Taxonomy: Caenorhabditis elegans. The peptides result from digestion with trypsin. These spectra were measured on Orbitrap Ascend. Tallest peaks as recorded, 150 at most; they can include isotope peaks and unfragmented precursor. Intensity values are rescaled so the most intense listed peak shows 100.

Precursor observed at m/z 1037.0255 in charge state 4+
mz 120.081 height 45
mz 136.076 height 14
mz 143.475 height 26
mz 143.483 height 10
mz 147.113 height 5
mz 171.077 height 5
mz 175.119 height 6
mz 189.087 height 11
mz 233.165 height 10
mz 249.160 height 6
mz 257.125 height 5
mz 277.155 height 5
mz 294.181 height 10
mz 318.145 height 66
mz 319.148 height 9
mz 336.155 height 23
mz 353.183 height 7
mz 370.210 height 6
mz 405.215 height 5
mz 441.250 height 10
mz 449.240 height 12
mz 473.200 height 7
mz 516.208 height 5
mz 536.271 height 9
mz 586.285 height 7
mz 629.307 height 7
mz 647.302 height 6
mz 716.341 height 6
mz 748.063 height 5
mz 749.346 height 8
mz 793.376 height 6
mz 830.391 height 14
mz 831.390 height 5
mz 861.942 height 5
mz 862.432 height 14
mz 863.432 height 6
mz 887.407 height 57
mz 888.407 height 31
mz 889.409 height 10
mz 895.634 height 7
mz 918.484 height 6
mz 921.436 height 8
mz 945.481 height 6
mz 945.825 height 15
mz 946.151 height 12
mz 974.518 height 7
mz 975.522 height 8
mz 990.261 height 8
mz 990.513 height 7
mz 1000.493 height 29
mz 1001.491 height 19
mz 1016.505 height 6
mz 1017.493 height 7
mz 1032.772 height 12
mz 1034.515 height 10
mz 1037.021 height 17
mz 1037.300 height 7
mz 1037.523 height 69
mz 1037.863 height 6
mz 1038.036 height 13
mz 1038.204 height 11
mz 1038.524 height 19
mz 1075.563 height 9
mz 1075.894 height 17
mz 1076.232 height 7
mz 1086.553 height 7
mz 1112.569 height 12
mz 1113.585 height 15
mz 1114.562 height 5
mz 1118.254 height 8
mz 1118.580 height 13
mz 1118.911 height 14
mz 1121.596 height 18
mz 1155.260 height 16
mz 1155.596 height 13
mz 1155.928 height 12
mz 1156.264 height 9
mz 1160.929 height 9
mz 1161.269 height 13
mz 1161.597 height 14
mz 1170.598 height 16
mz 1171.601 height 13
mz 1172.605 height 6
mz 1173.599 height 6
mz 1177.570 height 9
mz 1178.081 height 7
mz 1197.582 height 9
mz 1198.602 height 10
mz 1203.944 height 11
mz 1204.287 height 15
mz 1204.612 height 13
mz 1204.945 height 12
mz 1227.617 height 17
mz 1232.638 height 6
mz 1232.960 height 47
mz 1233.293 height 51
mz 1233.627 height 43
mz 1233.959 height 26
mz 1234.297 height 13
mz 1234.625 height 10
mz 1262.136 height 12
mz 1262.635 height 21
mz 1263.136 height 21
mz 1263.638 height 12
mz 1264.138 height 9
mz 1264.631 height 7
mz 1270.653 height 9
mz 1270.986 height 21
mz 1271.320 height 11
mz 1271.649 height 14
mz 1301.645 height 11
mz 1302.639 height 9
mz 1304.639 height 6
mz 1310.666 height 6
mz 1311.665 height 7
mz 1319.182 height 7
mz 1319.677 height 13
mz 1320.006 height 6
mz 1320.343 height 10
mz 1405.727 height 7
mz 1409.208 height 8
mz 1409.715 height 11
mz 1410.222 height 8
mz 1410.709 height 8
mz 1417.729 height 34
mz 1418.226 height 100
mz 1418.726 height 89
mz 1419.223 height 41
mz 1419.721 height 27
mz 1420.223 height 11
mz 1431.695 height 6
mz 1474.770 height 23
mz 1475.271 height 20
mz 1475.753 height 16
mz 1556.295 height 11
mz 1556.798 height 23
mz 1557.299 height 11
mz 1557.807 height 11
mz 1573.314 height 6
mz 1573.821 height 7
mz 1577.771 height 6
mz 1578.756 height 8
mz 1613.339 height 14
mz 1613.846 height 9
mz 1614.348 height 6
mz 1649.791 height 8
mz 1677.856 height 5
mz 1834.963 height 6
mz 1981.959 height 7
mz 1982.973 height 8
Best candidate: STFLSEQQLYLPTLGIEN(+0.98)KPHVAFEMGLLGNSGMFFK
P(correct): 0.70
Other candidates: STFLSEQQLYLPTLGIENKPHVAFEMGLLGNSGMFFK with an M+1 precursor (prob. 0.10); another sequence or form (prob. 0.20)
Either deamidation, or the instrument picked a heavier isotope.
Ions assigned (first sequence):
120.081 → Imm-F
136.076 → Imm-Y
147.113 → y1
171.077 → b2-18
189.087 → b2
257.125 → int. QQ
277.155 → y2-17
294.181 → y2
318.145 → b3-18
319.148 → b3-18 13C
336.155 → b3
370.210 → int. QQL
405.215 → int. QLY
441.250 → y3
449.240 → b4
473.200 → int. SEQQ
536.271 → b5
629.307 → y5
647.302 → b6-18
716.341 → y6
793.376 → b7
830.391 → y7
831.390 → y7 13C
887.407 → y8
888.407 → y8 13C
889.409 → y8 13C2
921.436 → b8
945.825 → y26(3+)
946.151 → y26(3+) 13C
1000.493 → y9
1001.491 → y9 13C
1016.505 → b9-18
1017.493 → b9-17
1032.772 → parent-17(4+)
1034.515 → b9
1037.021 → parent(4+)
1075.563 → y29(3+)
1075.894 → y29(3+) 13C
1076.232 → y29(3+) 13C2
1113.585 → y10
1118.254 → y30(3+)
1118.580 → y30(3+) 13C
1118.911 → y30(3+) 13C2
1160.929 → y31(3+)
1161.269 → y31(3+) 13C
1161.597 → y31(3+) 13C2
1170.598 → y11
1171.601 → y11 13C
1172.605 → y11 13C2
1173.599 → y11 13C3
1177.570 → y21(2+)
1178.081 → y21(2+) 13C
1197.582 → b10
1203.944 → y32(3+)
1204.287 → y32(3+) 13C
1204.612 → y32(3+) 13C2
1204.945 → y32(3+) 13C3
1232.960 → y33(3+)
1233.293 → y33(3+) 13C
1233.627 → y33(3+) 13C2
1233.959 → y33(3+) 13C3
1262.635 → y23(2+)
1263.136 → y23(2+) 13C
1263.638 → y23(2+) 13C2
1264.138 → y23(2+) 13C3
1270.653 → y34(3+)
1270.986 → y34(3+) 13C
1271.320 → y34(3+) 13C2
1271.649 → y34(3+) 13C3
1301.645 → y12
1302.639 → y12 13C
1310.666 → b11
1311.665 → b11 13C
1319.182 → y24(2+)
1319.677 → y35(3+)
1320.006 → y35(3+) 13C
1320.343 → y35(3+) 13C2
1409.208 → y26-18(2+)
1409.715 → y26-18(2+) 13C
1410.222 → y26-18(2+) 13C2
1418.226 → y26(2+)
1418.726 → y26(2+) 13C
1419.223 → y26(2+) 13C2
1419.721 → y26(2+) 13C3
1474.770 → y27(2+)
1475.271 → y27(2+) 13C
1556.295 → y28(2+)
1556.798 → y28(2+) 13C
1557.299 → y28(2+) 13C2
1557.807 → y28(2+) 13C3
1573.314 → b28(2+)
1573.821 → b28(2+) 13C
1577.771 → y14
1981.959 → y18
1982.973 → y18 13C